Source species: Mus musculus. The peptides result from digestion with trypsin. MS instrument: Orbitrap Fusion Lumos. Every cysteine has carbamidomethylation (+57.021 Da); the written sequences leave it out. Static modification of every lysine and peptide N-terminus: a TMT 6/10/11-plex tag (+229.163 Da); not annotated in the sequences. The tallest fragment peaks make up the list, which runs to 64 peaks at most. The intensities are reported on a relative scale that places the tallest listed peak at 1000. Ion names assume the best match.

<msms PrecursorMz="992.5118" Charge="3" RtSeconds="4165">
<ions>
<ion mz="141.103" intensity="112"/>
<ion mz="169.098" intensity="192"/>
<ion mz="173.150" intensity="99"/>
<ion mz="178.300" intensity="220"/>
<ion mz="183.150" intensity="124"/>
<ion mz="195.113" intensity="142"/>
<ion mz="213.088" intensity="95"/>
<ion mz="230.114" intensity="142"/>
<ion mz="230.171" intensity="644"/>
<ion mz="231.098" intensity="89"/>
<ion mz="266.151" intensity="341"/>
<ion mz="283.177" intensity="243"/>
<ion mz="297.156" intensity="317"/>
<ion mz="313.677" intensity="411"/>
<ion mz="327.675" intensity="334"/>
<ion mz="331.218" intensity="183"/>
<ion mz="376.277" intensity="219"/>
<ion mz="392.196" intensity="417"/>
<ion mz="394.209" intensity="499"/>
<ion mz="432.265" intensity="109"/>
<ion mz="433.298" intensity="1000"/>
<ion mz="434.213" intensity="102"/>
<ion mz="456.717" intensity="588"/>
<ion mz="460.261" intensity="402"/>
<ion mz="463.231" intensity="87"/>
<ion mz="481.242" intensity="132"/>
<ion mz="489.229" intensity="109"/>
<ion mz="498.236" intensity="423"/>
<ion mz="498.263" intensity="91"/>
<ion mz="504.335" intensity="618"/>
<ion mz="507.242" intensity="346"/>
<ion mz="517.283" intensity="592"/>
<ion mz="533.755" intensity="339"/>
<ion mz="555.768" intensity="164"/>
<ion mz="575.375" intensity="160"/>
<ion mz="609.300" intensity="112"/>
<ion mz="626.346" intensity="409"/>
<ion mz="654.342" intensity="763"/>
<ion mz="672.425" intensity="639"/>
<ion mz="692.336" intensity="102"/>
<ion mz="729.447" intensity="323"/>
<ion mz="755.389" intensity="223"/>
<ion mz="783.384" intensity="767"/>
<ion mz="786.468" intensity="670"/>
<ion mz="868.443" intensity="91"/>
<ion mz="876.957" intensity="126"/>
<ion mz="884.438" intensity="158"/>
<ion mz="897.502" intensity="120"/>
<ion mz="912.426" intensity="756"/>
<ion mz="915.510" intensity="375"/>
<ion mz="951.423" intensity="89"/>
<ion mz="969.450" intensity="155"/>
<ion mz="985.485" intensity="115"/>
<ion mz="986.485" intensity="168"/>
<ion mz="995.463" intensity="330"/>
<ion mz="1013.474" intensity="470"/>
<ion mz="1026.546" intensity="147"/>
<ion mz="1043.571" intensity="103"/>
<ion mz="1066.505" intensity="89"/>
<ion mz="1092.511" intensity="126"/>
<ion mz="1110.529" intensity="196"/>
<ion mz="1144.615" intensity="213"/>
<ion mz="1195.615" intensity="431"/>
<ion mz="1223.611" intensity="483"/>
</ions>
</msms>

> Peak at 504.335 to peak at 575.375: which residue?
Gap 71.040: alanine (A), residue mass 71.037.

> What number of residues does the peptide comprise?
The peptide is 25 residues long.

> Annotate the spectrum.
376.277 -> y1; 433.298 -> y2; 504.335 -> y3; 575.375 -> y4; 672.425 -> y5; 729.447 -> y6; 786.468 -> y7; 915.510 -> y8; 1043.571 -> y9; 1144.615 -> y10; 876.957 -> y16²⁺; 331.218 -> b1; 460.261 -> b2; 517.283 -> b3; 654.342 -> b4; 327.675 -> b4²⁺; 783.384 -> b5; 392.196 -> b5²⁺; 912.426 -> b6; 456.717 -> b6²⁺; 1013.474 -> b7; 507.242 -> b7²⁺; 1110.529 -> b8; 555.768 -> b8²⁺; 1223.611 -> b9; 897.502 -> y8-H2O; 1026.546 -> y9-NH3; 868.443 -> y16-NH3²⁺; 995.463 -> b7-H2O; 498.236 -> b7-H2O²⁺; 1092.511 -> b8-H2O; 432.265 -> a2; 626.346 -> a4; 755.389 -> a5; 884.438 -> a6; 985.485 -> a7; 1195.615 -> a9; 141.103 -> int(PA-CO); 169.098 -> int(PA); 195.113 -> int(PP); 213.088 -> int(ET-H2O); 230.114 -> int(QT); 231.098 -> int(ET); 266.151 -> int(PPA); 297.156 -> int(PAQ); 394.209 -> int(PPAQ); 481.242 -> int(PPAQS); 609.300 -> int(PPAQSQ); 230.171 -> intact tag

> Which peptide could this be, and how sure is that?
TEGHEETPLPPAQSQTQEGGPAAGK, 0.99